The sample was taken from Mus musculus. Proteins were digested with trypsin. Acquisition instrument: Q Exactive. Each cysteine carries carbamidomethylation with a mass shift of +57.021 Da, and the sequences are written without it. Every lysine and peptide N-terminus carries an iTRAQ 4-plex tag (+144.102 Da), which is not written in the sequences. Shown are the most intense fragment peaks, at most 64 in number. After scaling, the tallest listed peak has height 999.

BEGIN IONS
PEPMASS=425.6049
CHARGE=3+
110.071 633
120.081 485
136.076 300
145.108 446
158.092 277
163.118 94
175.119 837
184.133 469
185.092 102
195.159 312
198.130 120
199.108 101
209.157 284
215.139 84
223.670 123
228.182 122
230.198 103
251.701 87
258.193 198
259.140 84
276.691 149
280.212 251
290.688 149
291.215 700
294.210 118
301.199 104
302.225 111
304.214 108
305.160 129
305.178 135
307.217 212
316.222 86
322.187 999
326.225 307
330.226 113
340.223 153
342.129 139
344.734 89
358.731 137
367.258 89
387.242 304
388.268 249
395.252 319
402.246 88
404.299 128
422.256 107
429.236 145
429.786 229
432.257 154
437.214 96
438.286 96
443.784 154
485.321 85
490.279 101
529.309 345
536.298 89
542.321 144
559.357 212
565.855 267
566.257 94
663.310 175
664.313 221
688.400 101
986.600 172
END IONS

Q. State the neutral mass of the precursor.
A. 1273.793 Da, from (m/z − 1.00728) × 3.

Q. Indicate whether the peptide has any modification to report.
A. No, nothing to report.

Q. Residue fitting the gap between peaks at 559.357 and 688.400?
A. The match is glutamate (E): gap 129.043, residue mass 129.043.

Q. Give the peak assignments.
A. 145.11 (whole tag); 158.09 (y1-NH3); 175.12 (y1); 259.14 (y2-NH3); 294.21 (b3++); 358.73 (b4++); 387.24 (b5++); 443.78 (b6++); 559.36 (y5); 688.40 (y6)

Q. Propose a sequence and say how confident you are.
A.
1. GKLEGLLTR | near certain

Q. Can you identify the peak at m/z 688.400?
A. You are looking at y6 at m/z 688.400, which corresponds to the last 6 residues (EGLLTR), charge 1+.